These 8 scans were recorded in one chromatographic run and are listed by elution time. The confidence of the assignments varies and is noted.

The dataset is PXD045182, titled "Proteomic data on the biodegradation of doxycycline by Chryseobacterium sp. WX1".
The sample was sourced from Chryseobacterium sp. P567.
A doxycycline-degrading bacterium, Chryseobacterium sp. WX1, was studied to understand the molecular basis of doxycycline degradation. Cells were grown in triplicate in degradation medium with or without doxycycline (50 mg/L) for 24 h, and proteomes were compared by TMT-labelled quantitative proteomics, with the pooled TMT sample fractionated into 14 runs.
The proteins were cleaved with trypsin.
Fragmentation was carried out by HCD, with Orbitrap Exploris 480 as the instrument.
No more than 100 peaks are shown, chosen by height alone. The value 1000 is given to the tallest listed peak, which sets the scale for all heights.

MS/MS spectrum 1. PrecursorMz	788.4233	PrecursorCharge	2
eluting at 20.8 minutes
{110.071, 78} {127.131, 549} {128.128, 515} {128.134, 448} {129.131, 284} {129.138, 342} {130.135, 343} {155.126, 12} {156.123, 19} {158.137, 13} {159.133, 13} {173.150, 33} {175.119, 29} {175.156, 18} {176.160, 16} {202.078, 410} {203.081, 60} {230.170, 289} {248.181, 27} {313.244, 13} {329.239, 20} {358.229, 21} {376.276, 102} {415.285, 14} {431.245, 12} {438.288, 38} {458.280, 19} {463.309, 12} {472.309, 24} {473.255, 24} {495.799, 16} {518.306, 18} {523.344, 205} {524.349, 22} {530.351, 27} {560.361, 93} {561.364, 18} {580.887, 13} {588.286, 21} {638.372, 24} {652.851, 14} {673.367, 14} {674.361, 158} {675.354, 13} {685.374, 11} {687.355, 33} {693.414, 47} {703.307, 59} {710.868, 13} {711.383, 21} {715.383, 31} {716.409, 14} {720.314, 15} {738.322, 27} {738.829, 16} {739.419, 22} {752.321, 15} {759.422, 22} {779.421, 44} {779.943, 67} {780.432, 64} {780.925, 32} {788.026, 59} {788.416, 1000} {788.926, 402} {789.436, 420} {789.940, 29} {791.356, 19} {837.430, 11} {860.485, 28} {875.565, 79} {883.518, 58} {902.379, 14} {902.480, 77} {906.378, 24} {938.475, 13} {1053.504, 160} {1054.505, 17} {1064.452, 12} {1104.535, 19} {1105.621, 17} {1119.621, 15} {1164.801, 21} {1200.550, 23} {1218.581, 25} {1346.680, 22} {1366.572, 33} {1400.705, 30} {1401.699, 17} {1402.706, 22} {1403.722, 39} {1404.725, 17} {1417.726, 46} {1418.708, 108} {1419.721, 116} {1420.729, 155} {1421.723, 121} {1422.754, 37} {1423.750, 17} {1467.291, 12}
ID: K(tmt)NSDYTDFK(tmt) (confidence 85%); (tmt)-KNSDYTDFK(tmt) (confidence 5%)
Same sequence; the site is what is uncertain.
Matched peaks, taking the likeliest candidate: 127.131 = tag reporter; 128.128 = tag reporter; 128.134 = tag reporter; 129.131 = tag reporter; 129.138 = tag reporter; 130.135 = tag reporter; 230.170 = intact tag; 376.276 = y1+; 472.309 = b2+; 523.344 = y2+; 524.349 = y2+ 13C; 638.372 = y3+; 674.361 = b4+; 739.419 = y4+; 779.421 = prec-H2O++; 837.430 = b5+; 902.480 = y5+; 938.475 = b6+; 1053.504 = b7+; 1054.505 = b7+ 13C; 1104.535 = y7+; 1218.581 = y8+

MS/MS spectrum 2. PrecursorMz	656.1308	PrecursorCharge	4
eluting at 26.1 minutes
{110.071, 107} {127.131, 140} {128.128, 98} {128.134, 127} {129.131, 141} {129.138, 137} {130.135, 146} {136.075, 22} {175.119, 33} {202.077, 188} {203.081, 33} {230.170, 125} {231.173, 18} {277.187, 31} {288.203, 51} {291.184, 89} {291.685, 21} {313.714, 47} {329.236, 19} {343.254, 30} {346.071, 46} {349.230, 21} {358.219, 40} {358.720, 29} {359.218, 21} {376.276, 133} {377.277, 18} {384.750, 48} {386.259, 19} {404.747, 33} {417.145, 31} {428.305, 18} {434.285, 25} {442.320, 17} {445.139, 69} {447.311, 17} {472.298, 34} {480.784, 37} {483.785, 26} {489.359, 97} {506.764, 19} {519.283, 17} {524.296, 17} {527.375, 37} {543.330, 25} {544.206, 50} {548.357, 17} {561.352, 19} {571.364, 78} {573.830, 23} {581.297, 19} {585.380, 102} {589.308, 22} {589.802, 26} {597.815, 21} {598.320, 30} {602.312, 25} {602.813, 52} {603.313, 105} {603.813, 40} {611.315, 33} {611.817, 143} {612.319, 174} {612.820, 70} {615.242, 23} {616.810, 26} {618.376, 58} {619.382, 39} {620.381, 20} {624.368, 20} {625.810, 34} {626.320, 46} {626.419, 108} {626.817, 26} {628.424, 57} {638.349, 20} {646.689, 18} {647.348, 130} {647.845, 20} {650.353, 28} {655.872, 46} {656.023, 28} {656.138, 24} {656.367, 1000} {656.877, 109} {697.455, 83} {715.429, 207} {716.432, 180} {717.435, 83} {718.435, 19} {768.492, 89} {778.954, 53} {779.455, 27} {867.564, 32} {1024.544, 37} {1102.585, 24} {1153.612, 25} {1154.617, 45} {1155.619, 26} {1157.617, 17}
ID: (tmt)-LTHVGAWAPK(tmt)PEQEATAK(tmt) (confidence 90%)
Matched peaks: 110.071 = imm H; 127.131 = tag reporter; 128.128 = tag reporter; 128.134 = tag reporter; 129.131 = tag reporter; 129.138 = tag reporter; 130.135 = tag reporter; 230.170 = intact tag; 231.173 = intact tag 13C; 291.184 = b3++; 291.685 = b3++ 13C; 343.254 = b1+; 376.276 = y1+; 377.277 = y1+ 13C; 404.747 = b6++; 447.311 = y2+; 524.296 = b8-H2O++; 548.357 = y3+; 778.954 = y10++; 779.455 = y10++ 13C; 1102.585 = y8+

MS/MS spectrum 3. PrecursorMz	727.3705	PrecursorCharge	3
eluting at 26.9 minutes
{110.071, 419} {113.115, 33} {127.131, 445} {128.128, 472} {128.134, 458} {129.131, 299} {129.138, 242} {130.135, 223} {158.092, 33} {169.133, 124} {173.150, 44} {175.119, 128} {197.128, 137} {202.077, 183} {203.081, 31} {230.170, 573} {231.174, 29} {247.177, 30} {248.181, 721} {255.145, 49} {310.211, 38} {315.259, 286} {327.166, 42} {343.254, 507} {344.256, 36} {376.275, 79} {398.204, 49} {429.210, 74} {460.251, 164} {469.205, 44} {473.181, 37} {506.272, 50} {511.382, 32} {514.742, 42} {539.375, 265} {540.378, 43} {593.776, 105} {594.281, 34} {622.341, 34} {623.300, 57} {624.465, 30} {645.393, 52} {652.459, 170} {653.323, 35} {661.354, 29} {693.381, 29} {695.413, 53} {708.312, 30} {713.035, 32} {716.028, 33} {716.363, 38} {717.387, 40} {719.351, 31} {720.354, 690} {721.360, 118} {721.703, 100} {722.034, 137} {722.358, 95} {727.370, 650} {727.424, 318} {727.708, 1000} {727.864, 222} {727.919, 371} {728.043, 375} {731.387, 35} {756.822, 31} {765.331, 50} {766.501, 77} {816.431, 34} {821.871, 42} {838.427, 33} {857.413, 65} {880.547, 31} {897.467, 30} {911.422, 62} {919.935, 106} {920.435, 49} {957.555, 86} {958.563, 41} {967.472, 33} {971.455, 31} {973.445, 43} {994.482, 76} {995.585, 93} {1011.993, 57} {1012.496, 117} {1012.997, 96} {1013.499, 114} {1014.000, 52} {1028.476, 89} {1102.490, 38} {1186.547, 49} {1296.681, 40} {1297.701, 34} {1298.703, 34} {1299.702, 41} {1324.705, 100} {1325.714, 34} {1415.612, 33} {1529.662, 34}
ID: (tmt)-YLRPFATEGGHSEFSPR (confidence 60%); something else (confidence 40%)
Matched peaks: 110.071 = imm H; 127.131 = tag reporter; 128.128 = tag reporter; 128.134 = tag reporter; 129.131 = tag reporter; 129.138 = tag reporter; 130.135 = tag reporter; 158.092 = y1-NH3+; 175.119 = y1+; 230.170 = intact tag; 231.174 = intact tag 13C; 255.145 = y2-NH3+; 506.272 = y4+; 645.393 = b3-NH3+; 661.354 = b10++; 721.703 = prec-NH3+++; 722.034 = prec-NH3+++ 13C; 727.370 = prec+++; 727.708 = prec+++ 13C; 728.043 = prec+++ 13C2; 973.445 = y9+; 1102.490 = y10+

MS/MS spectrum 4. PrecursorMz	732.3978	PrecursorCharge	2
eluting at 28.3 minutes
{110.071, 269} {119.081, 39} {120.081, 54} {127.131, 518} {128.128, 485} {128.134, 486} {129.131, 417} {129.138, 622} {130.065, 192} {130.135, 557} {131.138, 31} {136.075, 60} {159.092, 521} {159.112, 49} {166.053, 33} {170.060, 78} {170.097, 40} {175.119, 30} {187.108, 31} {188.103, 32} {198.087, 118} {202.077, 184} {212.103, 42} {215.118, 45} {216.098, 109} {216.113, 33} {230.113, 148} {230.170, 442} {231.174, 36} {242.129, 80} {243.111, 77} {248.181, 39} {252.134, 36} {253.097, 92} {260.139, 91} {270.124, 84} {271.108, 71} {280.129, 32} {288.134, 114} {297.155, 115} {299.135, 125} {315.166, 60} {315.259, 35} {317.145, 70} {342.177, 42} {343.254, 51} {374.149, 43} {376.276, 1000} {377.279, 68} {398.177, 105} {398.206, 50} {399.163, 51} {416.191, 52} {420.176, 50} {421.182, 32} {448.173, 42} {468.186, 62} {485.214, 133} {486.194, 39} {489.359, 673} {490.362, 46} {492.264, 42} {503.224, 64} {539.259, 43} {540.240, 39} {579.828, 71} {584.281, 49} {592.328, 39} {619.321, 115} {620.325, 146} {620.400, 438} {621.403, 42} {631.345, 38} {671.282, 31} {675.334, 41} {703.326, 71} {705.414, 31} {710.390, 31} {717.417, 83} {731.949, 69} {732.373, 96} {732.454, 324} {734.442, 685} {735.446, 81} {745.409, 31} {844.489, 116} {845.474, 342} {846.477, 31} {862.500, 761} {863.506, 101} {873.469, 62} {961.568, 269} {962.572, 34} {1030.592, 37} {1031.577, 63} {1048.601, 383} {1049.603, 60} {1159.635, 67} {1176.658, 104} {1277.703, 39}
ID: WTQSVQNMIK(tmt) (confidence 99%)
Matched peaks: 127.131 = tag reporter; 128.128 = tag reporter; 128.134 = tag reporter; 129.131 = tag reporter; 129.138 = tag reporter; 130.135 = tag reporter; 131.138 = tag reporter; 159.092 = imm W; 159.112 = int SV-CO; 187.108 = int SV; 188.103 = int QS-CO; 198.087 = int QS-H2O; 212.103 = int TQ-H2O; 216.098 = int QS; 230.113 = int TQ; 230.170 = intact tag; 231.174 = intact tag 13C; 243.111 = int QN; 260.139 = a2+; 270.124 = b2-H2O+; 288.134 = b2+; 297.155 = int QSV-H2O; 299.135 = int TQS-H2O; 315.166 = int QSV; 317.145 = int TQS; 342.177 = int VQN; 374.149 = int QNM; 376.276 = y1+; 377.279 = y1+ 13C; 399.163 = b3-NH3+; 416.191 = b3+; 485.214 = b4-H2O+; 486.194 = b4-NH3+; 489.359 = y2+; 490.362 = y2+ 13C; 503.224 = b4+; 579.828 = y8-H2O++; 584.281 = b5-H2O+; 620.400 = y3+; 621.403 = y3+ 13C; 717.417 = y4-NH3+; 734.442 = y4+; 735.446 = y4+ 13C; 845.474 = y5-NH3+; 846.477 = y5-NH3+ 13C; 862.500 = y5+; 863.506 = y5+ 13C; 961.568 = y6+; 962.572 = y6+ 13C; 1030.592 = y7-H2O+; 1031.577 = y7-NH3+; 1048.601 = y7+; 1049.603 = y7+ 13C; 1159.635 = y8-NH3+; 1176.658 = y8+; 1277.703 = y9+

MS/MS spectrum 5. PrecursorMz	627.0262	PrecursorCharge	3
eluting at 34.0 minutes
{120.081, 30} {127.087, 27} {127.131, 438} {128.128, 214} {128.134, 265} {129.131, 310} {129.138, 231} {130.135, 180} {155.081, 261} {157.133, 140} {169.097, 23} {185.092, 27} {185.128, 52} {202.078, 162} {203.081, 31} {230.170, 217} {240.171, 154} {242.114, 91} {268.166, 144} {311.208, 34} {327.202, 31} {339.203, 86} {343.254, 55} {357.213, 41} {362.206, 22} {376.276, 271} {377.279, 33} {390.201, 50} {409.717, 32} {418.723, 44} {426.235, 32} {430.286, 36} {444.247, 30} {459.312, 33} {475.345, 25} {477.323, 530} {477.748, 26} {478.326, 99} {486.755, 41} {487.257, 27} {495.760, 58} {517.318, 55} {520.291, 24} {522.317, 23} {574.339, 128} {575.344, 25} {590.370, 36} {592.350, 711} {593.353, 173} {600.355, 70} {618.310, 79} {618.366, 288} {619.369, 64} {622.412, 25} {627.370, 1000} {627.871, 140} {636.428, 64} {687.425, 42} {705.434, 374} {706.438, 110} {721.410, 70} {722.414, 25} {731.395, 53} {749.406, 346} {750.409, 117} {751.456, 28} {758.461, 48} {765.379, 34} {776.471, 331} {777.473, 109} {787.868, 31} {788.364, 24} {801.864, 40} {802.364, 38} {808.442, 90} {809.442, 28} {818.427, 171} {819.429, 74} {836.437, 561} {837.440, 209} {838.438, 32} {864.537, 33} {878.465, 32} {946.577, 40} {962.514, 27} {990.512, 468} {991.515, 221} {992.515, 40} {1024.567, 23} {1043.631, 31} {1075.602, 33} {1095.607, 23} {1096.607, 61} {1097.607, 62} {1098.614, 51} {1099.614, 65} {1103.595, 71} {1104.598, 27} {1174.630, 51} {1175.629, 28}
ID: (tmt)-LSSTMSPGIAIDTK(tmt) (confidence 99%)
Matched peaks: 127.087 = int PG-CO; 127.131 = tag reporter; 128.128 = tag reporter; 128.134 = tag reporter; 129.131 = tag reporter; 129.138 = tag reporter; 130.135 = tag reporter; 155.081 = int PG; 157.133 = int IA-CO; 185.092 = int SP; 185.128 = int IA; 230.170 = intact tag; 242.114 = int SPG; 268.166 = int PGI; 339.203 = int PGIA; 343.254 = b1+; 376.276 = y1+; 377.279 = y1+ 13C; 430.286 = b2+; 459.312 = y2-H2O+; 477.323 = y2+; 478.326 = y2+ 13C; 517.318 = b3+; 522.317 = y8++; 574.339 = y3-H2O+; 575.344 = y3-H2O+ 13C; 590.370 = a4+; 592.350 = y3+; 593.353 = y3+ 13C; 600.355 = b4-H2O+; 618.366 = b4+; 619.369 = b4+ 13C; 687.425 = y4-H2O+; 705.434 = y4+; 706.438 = y4+ 13C; 721.410 = a5+; 722.414 = a5+ 13C; 731.395 = b5-H2O+; 749.406 = b5+; 750.409 = b5+ 13C; 758.461 = y5-H2O+; 776.471 = y5+; 777.473 = y5+ 13C; 808.442 = a6+; 809.442 = a6+ 13C; 818.427 = b6-H2O+; 819.429 = b6-H2O+ 13C; 836.437 = b6+; 837.440 = b6+ 13C; 838.438 = b6+ 13C2; 946.577 = y7+; 962.514 = a8+; 990.512 = b8+; 991.515 = b8+ 13C; 992.515 = b8+ 13C2; 1043.631 = y8+; 1075.602 = a9+; 1103.595 = b9+; 1104.598 = b9+ 13C; 1174.630 = b10+; 1175.629 = b10+ 13C

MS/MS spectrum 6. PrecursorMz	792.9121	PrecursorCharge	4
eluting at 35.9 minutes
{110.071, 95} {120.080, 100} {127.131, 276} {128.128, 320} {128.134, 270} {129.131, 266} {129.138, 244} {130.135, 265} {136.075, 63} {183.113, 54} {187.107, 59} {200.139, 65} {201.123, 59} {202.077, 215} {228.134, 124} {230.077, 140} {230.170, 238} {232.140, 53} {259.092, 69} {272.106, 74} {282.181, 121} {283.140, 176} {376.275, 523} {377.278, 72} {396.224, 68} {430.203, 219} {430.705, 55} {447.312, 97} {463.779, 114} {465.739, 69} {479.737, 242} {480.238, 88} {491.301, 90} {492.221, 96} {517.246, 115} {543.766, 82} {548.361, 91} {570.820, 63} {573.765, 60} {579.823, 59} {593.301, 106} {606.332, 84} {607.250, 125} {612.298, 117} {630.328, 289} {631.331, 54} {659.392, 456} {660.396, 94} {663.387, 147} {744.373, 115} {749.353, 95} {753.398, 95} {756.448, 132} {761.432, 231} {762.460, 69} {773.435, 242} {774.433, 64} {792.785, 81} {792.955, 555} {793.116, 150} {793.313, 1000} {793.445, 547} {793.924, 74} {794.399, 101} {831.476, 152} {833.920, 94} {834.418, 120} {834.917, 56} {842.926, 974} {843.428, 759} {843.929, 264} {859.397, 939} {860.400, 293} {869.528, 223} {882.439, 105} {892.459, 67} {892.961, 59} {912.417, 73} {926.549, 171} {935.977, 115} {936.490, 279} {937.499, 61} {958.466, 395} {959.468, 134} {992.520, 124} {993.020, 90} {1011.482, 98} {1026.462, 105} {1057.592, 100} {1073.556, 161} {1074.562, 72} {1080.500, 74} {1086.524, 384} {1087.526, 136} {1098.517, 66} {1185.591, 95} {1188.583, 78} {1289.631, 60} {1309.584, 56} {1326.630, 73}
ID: (tmt)-DN(deam)GINDVQVISVPGQLTDHYNPADK(tmt) (confidence 98%)
Matched peaks: 110.071 = imm H; 127.131 = tag reporter; 128.128 = tag reporter; 128.134 = tag reporter; 129.131 = tag reporter; 129.138 = tag reporter; 130.135 = tag reporter; 136.075 = imm Y; 183.113 = int IS-H2O; 187.107 = int SV; 200.139 = int IN-CO; 201.123 = int IS; 228.134 = int IN; 230.077 = int ND; 230.170 = intact tag; 283.140 = int PGQ; 376.275 = y1+; 377.278 = y1+ 13C; 396.224 = int PGQL; 491.301 = y2+; 517.246 = b3+; 612.298 = int PGQLTD; 630.328 = b4+; 631.331 = b4+ 13C; 659.392 = y4+; 660.396 = y4+ 13C; 744.373 = b5+; 773.435 = y5+; 774.433 = y5+ 13C; 833.920 = y13-H2O++; 834.418 = y13-NH3++; 834.917 = y13-NH3++ 13C; 842.926 = y13++; 843.428 = y13++ 13C; 843.929 = y13++ 13C2; 859.397 = b6+; 860.400 = b6+ 13C; 892.459 = y14++; 892.961 = y14++ 13C; 935.977 = y15++; 936.490 = y6+; 937.499 = y6+ 13C; 958.466 = b7+; 959.468 = b7+ 13C; 992.520 = y16++; 993.020 = y16++ 13C; 1073.556 = y7+; 1074.562 = y7+ 13C; 1086.524 = b8+; 1087.526 = b8+ 13C; 1185.591 = b9+; 1188.583 = y8+; 1289.631 = y9+

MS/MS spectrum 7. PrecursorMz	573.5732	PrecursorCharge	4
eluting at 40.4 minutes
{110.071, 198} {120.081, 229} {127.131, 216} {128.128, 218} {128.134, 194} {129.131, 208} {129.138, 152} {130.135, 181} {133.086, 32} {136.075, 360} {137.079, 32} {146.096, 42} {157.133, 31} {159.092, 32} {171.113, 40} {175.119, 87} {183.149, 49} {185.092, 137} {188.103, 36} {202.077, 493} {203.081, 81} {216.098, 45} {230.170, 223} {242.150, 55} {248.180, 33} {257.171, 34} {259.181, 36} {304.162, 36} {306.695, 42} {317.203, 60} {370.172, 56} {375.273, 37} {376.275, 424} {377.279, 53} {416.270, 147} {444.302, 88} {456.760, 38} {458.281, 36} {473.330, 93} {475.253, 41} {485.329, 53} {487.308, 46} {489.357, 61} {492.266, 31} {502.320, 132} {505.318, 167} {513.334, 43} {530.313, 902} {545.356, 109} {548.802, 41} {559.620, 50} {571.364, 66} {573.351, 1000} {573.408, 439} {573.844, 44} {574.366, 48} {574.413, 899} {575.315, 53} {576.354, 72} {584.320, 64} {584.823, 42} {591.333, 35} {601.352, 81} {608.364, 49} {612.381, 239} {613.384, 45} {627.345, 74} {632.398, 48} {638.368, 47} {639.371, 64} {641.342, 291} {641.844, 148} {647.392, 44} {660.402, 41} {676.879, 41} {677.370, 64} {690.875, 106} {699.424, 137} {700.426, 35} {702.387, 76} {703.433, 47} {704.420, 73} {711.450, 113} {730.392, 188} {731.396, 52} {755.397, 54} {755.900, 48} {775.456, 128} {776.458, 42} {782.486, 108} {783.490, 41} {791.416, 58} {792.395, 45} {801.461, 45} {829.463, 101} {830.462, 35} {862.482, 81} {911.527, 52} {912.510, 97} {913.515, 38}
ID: (tmt)-DFVIAHPSANVEAVAT(-h2o)ALVR (confidence 85%); something else (confidence 15%)
Matched peaks: 110.071 = imm H; 120.081 = imm F; 127.131 = tag reporter; 128.128 = tag reporter; 128.134 = tag reporter; 129.131 = tag reporter; 129.138 = tag reporter; 130.135 = tag reporter; 175.119 = y1+; 230.170 = intact tag; 242.150 = int AVA; 306.695 = y6++; 317.203 = a1+; 370.172 = int PSAN; 456.760 = b6++; 492.266 = b2+; 548.802 = b8++; 575.315 = b9-H2O++; 584.320 = b9++; 584.823 = b9++ 13C; 591.333 = b3+; 612.381 = y6+; 613.384 = y6+ 13C; 641.342 = b10++; 641.844 = b10++ 13C; 690.875 = b11++; 704.420 = b4+; 711.450 = y7+; 755.397 = b12++; 755.900 = b12++ 13C; 775.456 = b5+; 776.458 = b5+ 13C; 782.486 = y8+; 783.490 = y8+ 13C; 911.527 = y9+; 912.510 = b6+; 913.515 = b6+ 13C

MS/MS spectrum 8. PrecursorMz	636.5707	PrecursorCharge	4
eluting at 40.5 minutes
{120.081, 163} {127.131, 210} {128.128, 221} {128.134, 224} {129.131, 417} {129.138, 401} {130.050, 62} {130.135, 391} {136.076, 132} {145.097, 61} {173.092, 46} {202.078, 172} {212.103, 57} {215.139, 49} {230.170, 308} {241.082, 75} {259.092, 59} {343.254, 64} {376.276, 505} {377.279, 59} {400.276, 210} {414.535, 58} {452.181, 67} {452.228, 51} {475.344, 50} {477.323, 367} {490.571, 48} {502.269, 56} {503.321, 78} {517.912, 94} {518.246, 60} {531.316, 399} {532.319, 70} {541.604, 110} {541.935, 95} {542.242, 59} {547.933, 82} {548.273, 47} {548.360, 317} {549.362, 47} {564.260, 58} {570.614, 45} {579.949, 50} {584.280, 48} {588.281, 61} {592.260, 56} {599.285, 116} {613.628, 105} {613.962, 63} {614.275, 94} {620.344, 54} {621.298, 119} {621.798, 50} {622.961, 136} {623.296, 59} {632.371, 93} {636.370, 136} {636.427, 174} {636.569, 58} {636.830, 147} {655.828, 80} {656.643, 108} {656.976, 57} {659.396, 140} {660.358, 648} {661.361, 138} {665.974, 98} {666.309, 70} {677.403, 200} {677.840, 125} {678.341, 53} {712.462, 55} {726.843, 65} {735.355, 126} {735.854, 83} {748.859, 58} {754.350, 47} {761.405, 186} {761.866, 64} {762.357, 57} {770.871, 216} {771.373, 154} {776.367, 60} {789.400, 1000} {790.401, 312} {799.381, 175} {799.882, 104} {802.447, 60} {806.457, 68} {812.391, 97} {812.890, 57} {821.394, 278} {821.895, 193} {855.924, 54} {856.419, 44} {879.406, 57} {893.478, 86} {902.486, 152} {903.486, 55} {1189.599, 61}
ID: unidentified